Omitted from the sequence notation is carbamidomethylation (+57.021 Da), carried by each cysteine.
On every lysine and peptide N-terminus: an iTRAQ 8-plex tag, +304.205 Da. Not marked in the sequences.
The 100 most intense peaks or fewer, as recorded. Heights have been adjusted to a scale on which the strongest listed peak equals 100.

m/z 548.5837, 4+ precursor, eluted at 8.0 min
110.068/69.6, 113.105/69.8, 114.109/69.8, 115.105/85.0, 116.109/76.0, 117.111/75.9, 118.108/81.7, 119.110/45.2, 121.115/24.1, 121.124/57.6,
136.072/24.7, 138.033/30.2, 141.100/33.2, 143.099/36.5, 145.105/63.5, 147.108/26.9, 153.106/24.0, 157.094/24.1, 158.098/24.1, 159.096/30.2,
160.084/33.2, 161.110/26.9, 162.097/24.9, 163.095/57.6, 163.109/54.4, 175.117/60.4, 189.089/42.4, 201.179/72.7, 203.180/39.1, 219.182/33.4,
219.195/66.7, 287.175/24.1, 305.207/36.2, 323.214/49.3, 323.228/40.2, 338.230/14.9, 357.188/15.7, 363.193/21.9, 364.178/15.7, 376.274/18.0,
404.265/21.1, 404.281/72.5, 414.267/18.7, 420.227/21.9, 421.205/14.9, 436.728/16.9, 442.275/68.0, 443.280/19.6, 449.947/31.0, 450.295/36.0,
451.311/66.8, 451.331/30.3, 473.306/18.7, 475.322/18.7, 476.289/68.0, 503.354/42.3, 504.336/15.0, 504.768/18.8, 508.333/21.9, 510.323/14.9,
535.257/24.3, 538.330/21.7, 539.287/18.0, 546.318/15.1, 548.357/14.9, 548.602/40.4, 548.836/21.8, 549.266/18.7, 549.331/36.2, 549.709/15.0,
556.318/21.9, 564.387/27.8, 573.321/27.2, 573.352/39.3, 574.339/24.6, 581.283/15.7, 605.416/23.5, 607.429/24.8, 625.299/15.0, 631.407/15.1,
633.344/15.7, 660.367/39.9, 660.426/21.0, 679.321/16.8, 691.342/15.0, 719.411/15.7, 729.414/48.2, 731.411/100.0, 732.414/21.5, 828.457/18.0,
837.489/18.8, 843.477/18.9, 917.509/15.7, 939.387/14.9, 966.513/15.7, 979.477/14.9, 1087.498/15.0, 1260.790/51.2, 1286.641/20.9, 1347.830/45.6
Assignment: RKPAAQSIASPLSTR - 99%
Modifications: only the fixed ones
Precursor error: -0.1 ppm
Share of listed intensity explained: 30%
Neutral mass: 2190.306 Da
Stretches of unproven order: R1-Q6, S13-T14
Peak labels: 113.105 [reporter]; 114.109 [reporter]; 115.105 [reporter]; 116.109 [reporter]; 117.111 [reporter]; 118.108 [reporter]; 119.110 [reporter]; 121.115 [reporter]; 175.117 [y_1]; 287.175 [y_5^2]; 363.193 [y_3]; 449.947 [b_7^3]; 476.289 [y_4]; 556.318 [y_5-17]; 660.367 [y_6]; 731.411 [y_7]; 732.414 [y_7 iso1]; 1260.790 [b_6]; 1347.830 [b_7]

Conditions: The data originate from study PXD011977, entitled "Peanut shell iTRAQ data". The biological material was derived from Arachis hypogaea. Sample details: run type: fraction series; material: shell; extract: high-pH reversed-phase peptide fraction; itraq channels: mixed treatment conditions. The peptides result from digestion with trypsin. The mass spectrometer used for acquisition was TripleTOF 5600.